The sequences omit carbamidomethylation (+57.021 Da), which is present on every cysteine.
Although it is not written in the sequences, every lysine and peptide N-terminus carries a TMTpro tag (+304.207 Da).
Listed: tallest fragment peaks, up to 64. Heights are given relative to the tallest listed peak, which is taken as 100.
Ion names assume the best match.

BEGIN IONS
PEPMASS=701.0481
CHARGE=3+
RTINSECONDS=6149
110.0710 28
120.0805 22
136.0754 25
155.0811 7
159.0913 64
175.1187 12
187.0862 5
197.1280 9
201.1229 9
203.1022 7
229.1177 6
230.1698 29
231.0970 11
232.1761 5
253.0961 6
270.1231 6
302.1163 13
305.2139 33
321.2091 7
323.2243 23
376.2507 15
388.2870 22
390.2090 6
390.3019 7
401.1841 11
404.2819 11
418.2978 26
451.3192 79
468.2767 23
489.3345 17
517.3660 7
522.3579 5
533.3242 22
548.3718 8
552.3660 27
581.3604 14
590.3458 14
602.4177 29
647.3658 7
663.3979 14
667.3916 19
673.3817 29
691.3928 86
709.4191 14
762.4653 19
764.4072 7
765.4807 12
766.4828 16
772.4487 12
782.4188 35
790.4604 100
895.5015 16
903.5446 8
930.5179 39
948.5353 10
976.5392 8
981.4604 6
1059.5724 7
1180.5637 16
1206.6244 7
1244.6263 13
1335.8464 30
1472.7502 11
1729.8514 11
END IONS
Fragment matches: 159.0913 (immonium W); 201.1229 (internal TV); 203.1022 (internal TE-CO); 229.1177 (internal ID); 231.0970 (internal TE); 305.2139 (intact tag); 390.3019 (a1); 418.2978 (b1); 451.3192 (y1); 533.3242 (b2); 552.3660 (y2); 590.3458 (b3); 663.3979 (a4); 667.3916 (y3); 673.3817 (b4-H2O); 691.3928 (b4); 762.4653 (a5); 764.4072 (y4-H2O); 772.4487 (b5-H2O); 782.4188 (y4); 790.4604 (b5); 895.5015 (y5); 976.5392 (b6); 1059.5724 (b7-H2O); 1206.6244 (b8)
Interpretation: LDGTVWTEIDDTK (prob. 0.99)
Mods: only the fixed ones
Elemental formula: C81[13C]14H151N17[15N]4O31
From protein: Disheveled-associated activator of morphogenesis 1 (Daam1, Q8BPM0)
Protein's organism: Mus musculus
Precursor neutral mass: 2100.122 Da
Order taken from the database: T7-E8

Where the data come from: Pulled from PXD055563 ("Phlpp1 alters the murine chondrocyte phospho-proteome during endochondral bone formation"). The sample was sourced from Mus musculus. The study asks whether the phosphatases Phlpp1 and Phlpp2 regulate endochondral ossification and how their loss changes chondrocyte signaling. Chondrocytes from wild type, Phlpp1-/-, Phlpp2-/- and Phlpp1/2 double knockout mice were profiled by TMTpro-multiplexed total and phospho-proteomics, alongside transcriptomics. Recorded for this sample: material: chondrocytes; extract: total protein (unenriched); fraction: 12. Enzyme: trypsin. Measurements were performed with Orbitrap Fusion Lumos as the instrument.